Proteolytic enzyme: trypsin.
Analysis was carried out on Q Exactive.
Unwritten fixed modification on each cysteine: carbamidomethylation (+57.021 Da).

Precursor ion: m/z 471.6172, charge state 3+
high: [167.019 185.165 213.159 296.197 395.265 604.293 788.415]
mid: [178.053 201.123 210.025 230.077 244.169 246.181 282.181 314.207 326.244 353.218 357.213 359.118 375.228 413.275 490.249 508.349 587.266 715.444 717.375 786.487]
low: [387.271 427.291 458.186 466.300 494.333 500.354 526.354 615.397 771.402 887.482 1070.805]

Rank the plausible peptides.
LVLSIVALNDEVK
Confidence: 99%

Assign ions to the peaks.
a2: 185.165
int. LS: 201.123
b2: 213.159
int. ND: 230.077
y2: 246.181
int. LSI-18: 296.197
int. LSI: 314.207
b3: 326.244
y3-18: 357.213
int. NDE: 359.118
b4-18: 395.265
b4: 413.275
int. NDEV: 458.186
y4: 490.249
b5-18: 508.349
b5: 526.354
y5-17: 587.266
y5: 604.293
y6: 717.375
y7: 788.415
y8: 887.482